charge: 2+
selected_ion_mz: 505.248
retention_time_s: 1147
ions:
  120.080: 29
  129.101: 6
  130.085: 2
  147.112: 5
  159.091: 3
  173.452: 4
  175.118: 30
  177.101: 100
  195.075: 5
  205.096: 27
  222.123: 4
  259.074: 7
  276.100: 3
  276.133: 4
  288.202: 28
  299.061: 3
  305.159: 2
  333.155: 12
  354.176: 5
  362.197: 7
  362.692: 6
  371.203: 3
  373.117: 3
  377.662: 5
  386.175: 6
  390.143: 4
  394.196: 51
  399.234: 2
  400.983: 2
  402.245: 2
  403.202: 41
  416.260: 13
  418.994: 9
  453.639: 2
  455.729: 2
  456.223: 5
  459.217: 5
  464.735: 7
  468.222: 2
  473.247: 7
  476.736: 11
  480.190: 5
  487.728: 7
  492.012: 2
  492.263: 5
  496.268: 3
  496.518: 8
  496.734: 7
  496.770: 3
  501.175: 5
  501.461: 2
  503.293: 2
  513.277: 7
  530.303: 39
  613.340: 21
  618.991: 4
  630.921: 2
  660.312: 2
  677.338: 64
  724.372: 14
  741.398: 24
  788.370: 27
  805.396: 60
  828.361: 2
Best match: FGQM[Oxidation]QQVR
Certainty: 90%
Lower-ranked matches: GFQM[Oxidation]QQVR (prob. 5%)
Elemental formula: C42H68N14O13S
Explained intensity: 65%
Cleavages seen: 5 of 7
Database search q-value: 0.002
Precursor neutral mass: 1008.481 Da
Order not fixed by the main ion series: F1-G2, Q6-V7
Fragment assignments under the best match: {"F immonium": 120.08, "y(1)": 175.12, "a(2)": 177.10, "b(2)": 205.10, "internal QM[Oxidation]": 276.10, "a(3)": 305.16, "b(3)": 333.16, "y(6)-CH4SO^2": 371.20, "y(3)": 402.25, "y(6)^2": 403.20, "parent-CH4SO^2": 473.25, "b(4)": 480.19, "parent-NH3^2": 496.73, "y(4)-NH3": 513.28, "y(4)": 530.30, "y(5)-CH4SO": 613.34, "y(5)-NH3": 660.31, "y(5)": 677.34, "y(6)-CH4SO": 741.40, "y(6)-NH3": 788.37, "y(6)": 805.40}

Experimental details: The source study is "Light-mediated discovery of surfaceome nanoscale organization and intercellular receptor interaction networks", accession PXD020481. Experimental condition: organism: Homo sapiens; material: purified holo-transferrin coupled to thiorhodamine singlet oxygen generator; biocytin-hydrazide: none; method: nanoLC reversed phase C18, Orbitrap Fusion Lumos, data-dependent acquisition. Proteins were digested with trypsin. Fragmentation: HCD.